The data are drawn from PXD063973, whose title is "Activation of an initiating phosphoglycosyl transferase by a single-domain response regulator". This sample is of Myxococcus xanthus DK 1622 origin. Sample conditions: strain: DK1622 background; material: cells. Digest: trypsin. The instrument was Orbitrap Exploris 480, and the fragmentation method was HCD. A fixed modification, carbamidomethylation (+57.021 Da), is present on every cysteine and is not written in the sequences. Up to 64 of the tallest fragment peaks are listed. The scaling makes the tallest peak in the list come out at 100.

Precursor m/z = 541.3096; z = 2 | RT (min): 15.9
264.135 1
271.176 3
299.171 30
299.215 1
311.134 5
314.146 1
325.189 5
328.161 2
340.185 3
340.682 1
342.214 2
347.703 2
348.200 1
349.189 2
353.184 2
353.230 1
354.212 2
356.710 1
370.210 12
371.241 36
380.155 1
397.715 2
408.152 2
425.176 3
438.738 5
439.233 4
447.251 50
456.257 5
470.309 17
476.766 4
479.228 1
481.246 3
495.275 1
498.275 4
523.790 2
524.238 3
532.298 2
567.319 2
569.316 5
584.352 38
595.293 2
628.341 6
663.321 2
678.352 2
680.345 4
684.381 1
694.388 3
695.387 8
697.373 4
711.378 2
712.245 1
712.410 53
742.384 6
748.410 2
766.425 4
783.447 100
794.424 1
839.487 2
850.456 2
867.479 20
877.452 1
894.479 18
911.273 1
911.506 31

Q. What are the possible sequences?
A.
1. GLQAQNVRPV | 99%

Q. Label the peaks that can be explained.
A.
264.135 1 n/a
271.176 3 a3
299.171 30 b3
299.215 1 n/a
311.134 5 n/a
314.146 1 int(AQN)
325.189 5 n/a
328.161 2 int(QAQ)
340.185 3 n/a
340.682 1 n/a
342.214 2 a4
347.703 2 n/a
348.200 1 y6-NH3 2+
349.189 2 n/a
353.184 2 b4-NH3
353.230 1 y3-H2O
354.212 2 y3-NH3
356.710 1 y6 2+
370.210 12 b4
371.241 36 y3
380.155 1 n/a
397.715 2 n/a
408.152 2 n/a
425.176 3 n/a
438.738 5 n/a
439.233 4 n/a
447.251 50 n/a
456.257 5 y8 2+
470.309 17 y4
476.766 4 n/a
479.228 1 n/a
481.246 3 b5-NH3
495.275 1 n/a
498.275 4 int(QNVR)
523.790 2 n/a
524.238 3 n/a
532.298 2 n/a
567.319 2 n/a
569.316 5 n/a
584.352 38 y5
595.293 2 n/a
628.341 6 n/a
663.321 2 n/a
678.352 2 n/a
680.345 4 n/a
684.381 1 n/a
694.388 3 n/a
695.387 8 y6-NH3
697.373 4 n/a
711.378 2 b7
712.245 1 n/a
712.410 53 y6
742.384 6 n/a
748.410 2 n/a
766.425 4 y7-NH3
783.447 100 y7
794.424 1 n/a
839.487 2 a8
850.456 2 b8-NH3
867.479 20 b8
877.452 1 n/a
894.479 18 y8-NH3
911.273 1 n/a
911.506 31 y8